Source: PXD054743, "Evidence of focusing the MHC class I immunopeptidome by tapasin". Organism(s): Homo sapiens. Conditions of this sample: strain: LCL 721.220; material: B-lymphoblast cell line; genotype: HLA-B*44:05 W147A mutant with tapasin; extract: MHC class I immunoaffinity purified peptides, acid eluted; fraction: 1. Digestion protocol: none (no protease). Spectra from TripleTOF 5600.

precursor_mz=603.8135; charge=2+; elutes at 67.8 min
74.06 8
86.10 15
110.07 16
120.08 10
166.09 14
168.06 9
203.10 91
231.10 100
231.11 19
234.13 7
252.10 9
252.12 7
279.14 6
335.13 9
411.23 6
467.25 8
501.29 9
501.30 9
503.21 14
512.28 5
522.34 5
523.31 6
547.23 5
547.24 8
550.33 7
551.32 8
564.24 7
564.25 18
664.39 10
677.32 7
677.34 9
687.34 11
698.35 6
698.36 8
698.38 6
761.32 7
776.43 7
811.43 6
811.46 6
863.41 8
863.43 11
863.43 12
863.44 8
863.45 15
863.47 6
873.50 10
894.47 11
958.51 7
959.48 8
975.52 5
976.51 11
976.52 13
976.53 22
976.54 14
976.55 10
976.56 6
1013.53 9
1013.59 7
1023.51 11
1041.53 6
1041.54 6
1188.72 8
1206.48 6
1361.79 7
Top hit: TELSVLHNFF (0.99)
Chemical formula: C57H83N13O16 | Calculated monoisotopic mass: 1205.6081 Da | Matched intensity: 45% | Backbone bonds with an ion: 6 of 9 | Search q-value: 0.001 | Source protein: Negative elongation factor B (NELFB, Q8WX92) | Protein's organism: Homo sapiens | Observed mass: 1205.612 Da
Fragment matches: 110.07 is imm H, 120.08 is imm F, 166.09 is y1, 203.10 is a2, 231.10 is b2, 547.23 is y4-NH3, 564.25 is y4, 677.34 is y5, 863.44 is y7, 894.47 is b8, 958.51 is y8-H2O, 959.48 is y8-NH3, 976.53 is y8, 1023.51 is b9-H2O, 1041.53 is b9